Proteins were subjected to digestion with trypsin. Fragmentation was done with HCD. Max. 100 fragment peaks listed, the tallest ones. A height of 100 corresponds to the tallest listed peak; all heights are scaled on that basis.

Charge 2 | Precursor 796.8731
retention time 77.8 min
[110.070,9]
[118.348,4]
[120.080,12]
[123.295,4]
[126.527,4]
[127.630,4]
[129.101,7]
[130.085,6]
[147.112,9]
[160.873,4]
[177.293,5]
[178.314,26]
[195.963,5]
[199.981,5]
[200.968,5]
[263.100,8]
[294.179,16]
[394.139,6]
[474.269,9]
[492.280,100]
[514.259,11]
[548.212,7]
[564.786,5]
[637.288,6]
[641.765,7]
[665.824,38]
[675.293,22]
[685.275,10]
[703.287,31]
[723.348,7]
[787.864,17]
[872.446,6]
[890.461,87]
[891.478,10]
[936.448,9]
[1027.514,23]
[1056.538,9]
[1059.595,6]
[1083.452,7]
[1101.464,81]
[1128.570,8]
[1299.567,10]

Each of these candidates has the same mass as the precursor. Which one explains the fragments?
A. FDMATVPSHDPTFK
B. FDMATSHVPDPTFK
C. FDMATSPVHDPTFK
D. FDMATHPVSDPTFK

Choice D, FDMATHPVSDPTFK.

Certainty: very strong, 99%
Interpreted peaks: 110.070 [immonium H], 120.080 [immonium F], 129.101 [y1-H2O], 130.085 [y1-NH3], 147.112 [y1], 263.100 [b2], 294.179 [y2], 394.139 [b3], 474.269 [y4-H2O], 492.280 [y4], 514.259 [y9²⁺], 548.212 [b5-H2O], 564.786 [y10²⁺], 665.824 [y12²⁺], 675.293 [a6], 685.275 [b6-H2O], 703.287 [b6], 723.348 [y13²⁺], 787.864 [precursor-H2O²⁺], 872.446 [y8-H2O], 890.461 [y8], 1027.514 [y9], 1083.452 [b10-H2O], 1101.464 [b10], 1128.570 [y10], 1299.567 [b12]